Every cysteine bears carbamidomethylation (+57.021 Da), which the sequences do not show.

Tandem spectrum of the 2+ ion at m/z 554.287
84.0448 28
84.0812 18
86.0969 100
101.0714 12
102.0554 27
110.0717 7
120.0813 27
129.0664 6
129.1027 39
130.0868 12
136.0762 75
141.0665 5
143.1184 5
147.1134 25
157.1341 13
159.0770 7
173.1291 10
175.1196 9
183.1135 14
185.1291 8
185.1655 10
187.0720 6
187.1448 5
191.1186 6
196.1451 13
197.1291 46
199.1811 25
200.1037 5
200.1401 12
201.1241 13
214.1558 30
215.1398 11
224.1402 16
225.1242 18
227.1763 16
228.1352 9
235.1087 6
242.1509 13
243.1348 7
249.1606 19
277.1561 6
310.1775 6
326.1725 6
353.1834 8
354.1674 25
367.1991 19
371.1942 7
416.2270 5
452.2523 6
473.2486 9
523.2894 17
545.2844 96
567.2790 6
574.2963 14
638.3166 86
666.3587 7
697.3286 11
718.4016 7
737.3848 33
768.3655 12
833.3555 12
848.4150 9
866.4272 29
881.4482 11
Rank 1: QLEVN[Deamidated]GVGYK
Confidence in the match: firm, 99%
Alternative assignments: none
Molecular formula: C49H78N12O17
Theoretical neutral mass: 1106.5608 Da
Cleavages seen: 7 of 9
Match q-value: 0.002
Precursor neutral mass: 1106.559 Da
Stretches of unproven order: Q1-L2, G6-V7
Marked peaks: y1 at 147.1134; y2 at 310.1775; y3 at 367.1991; y5 at 523.2894; y6 at 638.3166; y7 at 737.3848; y8 at 866.4272; b2 at 242.1509; b3 at 371.1942; y1-H2O at 129.1027; y1-NH3 at 130.0868; y8-H2O at 848.4150; b2-H2O at 224.1402; b2-NH3 at 225.1242; b3-H2O at 353.1834; b3-NH3 at 354.1674; b4-H2O at 452.2523; b5-H2O at 567.2790; a1 at 101.0714; a2 at 214.1558; parent-H2O++ at 545.2844; int LE-CO at 215.1398; int LE at 243.1348; imm E-H2O at 84.0448; imm K-NH3 at 84.0812; imm L/I at 86.0969; imm E at 102.0554; imm Y at 136.0762

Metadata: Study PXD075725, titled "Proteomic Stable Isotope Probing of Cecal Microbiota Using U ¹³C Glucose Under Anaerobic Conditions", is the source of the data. Conditions of this sample: organism: mouse cecal microbiota; treatment: 100% U-13C glucose labelling; medium: deoxygenated M9 medium with 0.3 g/L sodium thioglycolate; setting: anaerobic incubation. Protein cleavage by trypsin. MS2 spectra: HCD, acquired on Orbitrap Fusion Lumos.